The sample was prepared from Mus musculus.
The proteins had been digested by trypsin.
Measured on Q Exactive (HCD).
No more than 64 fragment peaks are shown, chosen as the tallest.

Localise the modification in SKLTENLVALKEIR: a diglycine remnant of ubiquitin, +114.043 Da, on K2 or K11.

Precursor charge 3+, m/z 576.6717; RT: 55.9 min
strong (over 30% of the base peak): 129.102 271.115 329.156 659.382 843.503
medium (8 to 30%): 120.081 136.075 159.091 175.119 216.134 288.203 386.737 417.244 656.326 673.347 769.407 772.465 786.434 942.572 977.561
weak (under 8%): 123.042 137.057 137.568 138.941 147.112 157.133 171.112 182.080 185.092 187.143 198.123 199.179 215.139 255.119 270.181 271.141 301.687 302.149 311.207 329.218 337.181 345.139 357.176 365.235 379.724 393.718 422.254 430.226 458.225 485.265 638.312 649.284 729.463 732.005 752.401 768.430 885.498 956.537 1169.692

The ion evidence from y4 at 659.382, y5 at 772.465 and y6 at 843.503 matches a modified K11 and not a modification on K2. With the modification at K11, the peptide reads SKLTENLVALK[GG]EIR.

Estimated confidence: high
Fragment annotation: 175.119 (y1 +R), 288.203 (y2 +I), 417.244 (y3 +E), 659.382 (y4 +K[GG]), 772.465 (y5 +L), 386.737 (y5²⁺), 843.503 (y6 +A), 422.254 (y6²⁺), 942.572 (y7 +V), 1169.692 (y9 +NL), 216.134 (b2 +SK), 329.218 (b3 +L), 673.347 (b6 +TEN), 337.181 (b6²⁺), 786.434 (b7 +L), 393.718 (b7²⁺), 885.498 (b8 +V), 956.537 (b9 +A), 198.123 (b2-H2O), 311.207 (b3-H2O), 656.326 (b6-NH3), 768.430 (b7-H2O), 769.407 (b7-NH3), 171.112 (int. VA), 187.143 (int. LT-CO), 215.139 (int. LT), 345.139 (int. TEN), 357.176 (int. ENL), 458.225 (int. LTEN)